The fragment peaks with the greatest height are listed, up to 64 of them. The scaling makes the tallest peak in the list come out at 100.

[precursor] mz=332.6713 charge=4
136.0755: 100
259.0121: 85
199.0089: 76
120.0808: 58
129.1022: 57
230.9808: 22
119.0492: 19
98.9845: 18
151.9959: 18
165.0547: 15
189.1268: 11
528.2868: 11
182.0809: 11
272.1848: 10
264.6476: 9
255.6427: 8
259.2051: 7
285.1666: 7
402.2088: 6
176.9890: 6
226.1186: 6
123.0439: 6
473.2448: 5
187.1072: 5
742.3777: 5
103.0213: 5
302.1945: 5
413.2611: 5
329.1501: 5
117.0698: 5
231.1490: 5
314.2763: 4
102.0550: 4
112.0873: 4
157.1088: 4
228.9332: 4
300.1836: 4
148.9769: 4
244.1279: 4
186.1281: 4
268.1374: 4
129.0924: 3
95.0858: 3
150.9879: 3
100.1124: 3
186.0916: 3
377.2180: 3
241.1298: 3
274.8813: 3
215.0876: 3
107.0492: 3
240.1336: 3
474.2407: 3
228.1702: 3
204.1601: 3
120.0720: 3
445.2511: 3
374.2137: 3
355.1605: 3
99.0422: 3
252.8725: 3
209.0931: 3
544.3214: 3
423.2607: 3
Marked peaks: imm(E) (102.06) | imm(R-NH3) (112.09) | imm(F) (120.08) | imm(Y) (136.08) | y1 (182.08) | b4-H2O(2+) (255.64) | b4(2+) (264.65) | b2-NH3 (268.14) | b2 (285.17) | y2 (329.15) | b3 (413.26) | b4 (528.29) | b6 (742.38)
What it could be:
1) RQKDVDKEFY | confident, 99%
Molecular formula: C59H90N16O19
Intensity explained: 32%
Protein: Ceruloplasmin (CP, P00450)
Precursor neutral mass: 1326.656 Da

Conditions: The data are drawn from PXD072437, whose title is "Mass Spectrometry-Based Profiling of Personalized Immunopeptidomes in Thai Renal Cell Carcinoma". The sample under study is from Homo sapiens. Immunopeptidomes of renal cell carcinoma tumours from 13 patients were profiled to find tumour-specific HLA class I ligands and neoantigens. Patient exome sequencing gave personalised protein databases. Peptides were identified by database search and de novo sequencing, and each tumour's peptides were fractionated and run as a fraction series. Recorded for this sample: material: kidney tumour tissue; clinical group: renal cell carcinoma; extract: HLA class I immunopeptides (W6/32 immunoprecipitation); fraction: 11. The spectra come from peptides that were not subjected to protease digestion. The instrument used was Q Exactive HF.